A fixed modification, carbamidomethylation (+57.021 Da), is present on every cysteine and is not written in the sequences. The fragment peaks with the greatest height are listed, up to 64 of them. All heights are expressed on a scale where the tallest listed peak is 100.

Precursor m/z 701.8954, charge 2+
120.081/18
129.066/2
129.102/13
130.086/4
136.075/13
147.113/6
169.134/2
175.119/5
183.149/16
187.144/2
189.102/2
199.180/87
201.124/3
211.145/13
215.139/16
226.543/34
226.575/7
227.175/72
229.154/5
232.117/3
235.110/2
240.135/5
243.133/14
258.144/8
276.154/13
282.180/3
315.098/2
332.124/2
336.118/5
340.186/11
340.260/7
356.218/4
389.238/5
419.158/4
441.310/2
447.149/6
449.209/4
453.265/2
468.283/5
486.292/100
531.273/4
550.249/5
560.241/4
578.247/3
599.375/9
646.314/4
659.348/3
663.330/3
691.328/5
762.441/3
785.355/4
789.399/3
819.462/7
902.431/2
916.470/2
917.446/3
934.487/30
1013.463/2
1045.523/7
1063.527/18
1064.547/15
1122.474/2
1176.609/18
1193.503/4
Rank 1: ILLEN[Deamidated]GYIPIEK - 50% or ILLEN[Deamidated]GYIPLEK - 50%
Fragment ions (top candidate):
| m/z | ion |
|---|---|
| 129.102 | y1-H2O |
| 130.086 | y1-NH3 |
| 136.075 | immonium Y |
| 147.113 | y1 |
| 183.149 | internal IP-CO |
| 199.180 | a2 |
| 211.145 | internal IP |
| 215.139 | internal LE-CO |
| 227.175 | b2 |
| 243.133 | internal LE |
| 258.144 | y2-H2O |
| 276.154 | y2 |
| 336.118 | internal N[Deamidated]GY |
| 340.186 | internal PIE |
| 340.260 | b3 |
| 356.218 | internal LLE |
| 389.238 | y3 |
| 468.283 | y4-H2O |
| 486.292 | y4 |
| 599.375 | y5 |
| 762.441 | y6 |
| 819.462 | y7 |
| 916.470 | y8-H2O |
| 934.487 | y8 |
| 1045.523 | y9-H2O |
| 1063.527 | y9 |
| 1176.609 | y10 |

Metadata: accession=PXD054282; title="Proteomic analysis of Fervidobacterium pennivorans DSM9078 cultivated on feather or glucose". Sample organism: Fervidobacterium pennivorans DSM 9078. Recorded for this sample: strain: DSM 9078; genome: CP003260. Digestion of the proteins employed trypsin. Source instrument: Orbitrap Exploris 480.